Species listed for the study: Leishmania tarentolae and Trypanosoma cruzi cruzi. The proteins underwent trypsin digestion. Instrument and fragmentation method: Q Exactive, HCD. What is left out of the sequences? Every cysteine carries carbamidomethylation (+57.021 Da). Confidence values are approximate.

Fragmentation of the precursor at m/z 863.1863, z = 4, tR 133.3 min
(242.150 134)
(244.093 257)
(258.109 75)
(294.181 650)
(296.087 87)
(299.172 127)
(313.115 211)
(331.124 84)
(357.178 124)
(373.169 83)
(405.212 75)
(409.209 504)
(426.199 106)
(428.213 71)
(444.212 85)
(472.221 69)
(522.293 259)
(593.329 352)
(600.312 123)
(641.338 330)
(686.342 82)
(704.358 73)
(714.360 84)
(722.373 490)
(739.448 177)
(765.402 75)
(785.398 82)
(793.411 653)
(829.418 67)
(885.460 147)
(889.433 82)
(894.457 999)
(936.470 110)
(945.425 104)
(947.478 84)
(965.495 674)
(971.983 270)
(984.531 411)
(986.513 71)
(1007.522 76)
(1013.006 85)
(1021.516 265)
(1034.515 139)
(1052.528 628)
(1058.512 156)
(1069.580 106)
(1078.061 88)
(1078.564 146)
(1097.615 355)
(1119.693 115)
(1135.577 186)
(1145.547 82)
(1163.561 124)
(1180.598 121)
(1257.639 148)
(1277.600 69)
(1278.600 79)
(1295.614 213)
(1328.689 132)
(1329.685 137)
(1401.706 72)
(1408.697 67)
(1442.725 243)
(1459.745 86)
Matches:
- VAQEGRPFVLCANKWDAVLDQSATAEAIDFK - near certain, 99%
Modifications: only the fixed ones | Formula: C153H237N41O48S | Share of listed intensity explained: 83% | Bonds covered: 23 of 30 | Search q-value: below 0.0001 | From protein: GTP-binding protein-like protein (LtaPh_2602600, A0A640KJ98) | Protein positions: 444-474 | Species: Leishmania tarentolae | Order taken from the database: V1-Q3, G5-R6, P7-F8, K14-D16, F30-K31
Fragment ions:
294.181	y2
409.209	y3
522.293	y4
593.329	y5
722.373	y6
793.411	y7
894.457	y8
965.495	y9
1052.528	y10
1295.614	y12
1408.697	y13
299.172	b3
428.213	b4
641.338	b6
885.460	b8
984.531	b9
1097.615	b10
1257.639	b11
1328.689	b12
1442.725	b13
936.470	b16 2+
971.983	b17 2+
1021.516	b18 2+
1078.061	b19 2+
1135.577	b20 2+
704.358	y6-H2O
947.478	y9-H2O
1034.515	y10-H2O
1163.561	y11-NH3
1277.600	y12-H2O
1013.006	b18-NH3 2+
244.093	internal-DQ
258.109	internal-QE
313.115	internal-DQS-H2O
331.124	internal-DQS
357.178	internal-LDQ
373.169	internal-ATAE
444.212	internal-LDQS
472.221	internal-WDAV
1078.564	b19 2+ iso1
1278.600	y12-H2O iso1
1329.685	b12 iso1